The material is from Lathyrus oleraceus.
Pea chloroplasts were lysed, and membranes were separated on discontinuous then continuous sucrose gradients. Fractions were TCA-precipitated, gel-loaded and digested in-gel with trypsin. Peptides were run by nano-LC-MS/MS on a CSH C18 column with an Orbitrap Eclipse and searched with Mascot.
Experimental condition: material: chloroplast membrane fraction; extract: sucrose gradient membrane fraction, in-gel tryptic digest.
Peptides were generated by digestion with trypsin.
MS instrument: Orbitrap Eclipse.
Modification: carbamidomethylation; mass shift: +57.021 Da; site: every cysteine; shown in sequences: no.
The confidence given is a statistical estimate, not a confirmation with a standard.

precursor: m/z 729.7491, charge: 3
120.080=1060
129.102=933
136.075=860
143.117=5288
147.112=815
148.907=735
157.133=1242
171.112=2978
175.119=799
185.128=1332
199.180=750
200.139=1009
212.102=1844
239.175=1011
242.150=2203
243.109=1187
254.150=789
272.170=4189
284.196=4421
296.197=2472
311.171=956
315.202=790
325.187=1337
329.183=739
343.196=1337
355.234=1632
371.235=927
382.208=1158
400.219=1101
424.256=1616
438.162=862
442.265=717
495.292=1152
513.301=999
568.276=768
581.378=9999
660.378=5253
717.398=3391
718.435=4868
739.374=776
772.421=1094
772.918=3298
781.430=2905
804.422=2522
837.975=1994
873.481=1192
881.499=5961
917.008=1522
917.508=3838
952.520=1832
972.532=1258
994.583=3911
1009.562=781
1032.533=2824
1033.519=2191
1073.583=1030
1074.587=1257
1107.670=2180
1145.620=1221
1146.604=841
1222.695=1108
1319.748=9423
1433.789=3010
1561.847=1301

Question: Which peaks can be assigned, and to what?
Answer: y1 at 175.119, y2 at 272.170, y3 at 371.235, y5 at 581.378, y6 at 718.435, y7 at 881.499, y8 at 994.583, y9 at 1107.670, y10 at 1222.695, y11 at 1319.748, y11^2 at 660.378, y12 at 1433.789, y12^2 at 717.398, y13 at 1561.847, y13^2 at 781.430, y14^2 at 837.975, y15^2 at 873.481, y16^2 at 917.008, y17^2 at 952.520, b2 at 171.112, b3 at 284.196, b4 at 355.234, b5 at 442.265, b6 at 513.301, y13-H2O^2 at 772.421, y13-NH3^2 at 772.918, b5-H2O at 424.256, b6-H2O at 495.292, a2 at 143.117, int. IA-CO at 157.133, int. IA at 185.128, int. NP at 212.102, int. IQ at 242.150, int. QN at 243.109, int. IASA at 343.196, int. SAIQ at 400.219, int. PDLLYH at 739.374, Imm-Y at 136.075

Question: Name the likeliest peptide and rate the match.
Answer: AVIASAIQNPDLLYHPLVPR
Est. probability: 99%

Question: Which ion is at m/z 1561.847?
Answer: m/z 1561.847 = y13; the last 13 residues (QNPDLLYHPLVPR), charge 1+.

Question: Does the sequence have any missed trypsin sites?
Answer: None present.

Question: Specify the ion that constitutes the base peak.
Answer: That peak, m/z 581.378, is y5: the last 5 residues (PLVPR), charge 1+.